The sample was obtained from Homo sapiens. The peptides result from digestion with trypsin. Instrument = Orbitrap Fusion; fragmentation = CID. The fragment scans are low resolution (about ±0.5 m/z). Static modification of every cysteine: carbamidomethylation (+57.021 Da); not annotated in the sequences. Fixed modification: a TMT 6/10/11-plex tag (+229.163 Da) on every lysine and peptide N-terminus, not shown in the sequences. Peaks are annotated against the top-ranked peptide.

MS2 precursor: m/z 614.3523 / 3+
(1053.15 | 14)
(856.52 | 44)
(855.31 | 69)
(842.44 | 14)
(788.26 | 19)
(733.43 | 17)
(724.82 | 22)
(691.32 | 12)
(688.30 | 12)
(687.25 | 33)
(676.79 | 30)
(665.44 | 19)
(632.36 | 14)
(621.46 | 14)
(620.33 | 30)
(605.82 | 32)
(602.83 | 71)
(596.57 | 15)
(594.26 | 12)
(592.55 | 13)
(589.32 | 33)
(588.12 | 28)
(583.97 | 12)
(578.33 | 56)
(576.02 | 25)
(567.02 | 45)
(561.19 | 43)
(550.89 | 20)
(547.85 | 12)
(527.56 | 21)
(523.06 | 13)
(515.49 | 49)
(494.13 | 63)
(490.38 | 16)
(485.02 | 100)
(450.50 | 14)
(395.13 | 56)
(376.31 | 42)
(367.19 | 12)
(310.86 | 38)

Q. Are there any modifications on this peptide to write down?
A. No, nothing to report.

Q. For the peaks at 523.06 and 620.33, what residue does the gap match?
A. The separation is 97.27, consistent with proline (P) at residue mass 97.05.

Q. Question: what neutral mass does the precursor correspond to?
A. 1840.035 Da, obtained as 3 × (m/z − 1.00728).

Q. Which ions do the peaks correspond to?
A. 310.86 [y3++] | 376.31 [y1+] | 494.13 [y7++] | 523.06 [y2+] | 527.56 [b8++] | 576.02 [b9++] | 578.33 [y9++] | 620.33 [y3+] | 621.46 [y3+ 13C] | 687.25 [b4+] | 688.30 [b4+ 13C] | 691.32 [y4+] | 733.43 [b12++] | 788.26 [y5+] | 855.31 [b6+]

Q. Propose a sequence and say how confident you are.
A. SCPLPAPTPAPFK
Assignment confidence: 0.99

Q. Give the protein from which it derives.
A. von Willebrand factor A domain-containing protein 5B2 (VWA5B2, Q8N398), residues 722 to 734.

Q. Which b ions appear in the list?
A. b4, b6, b8, b9 and b12.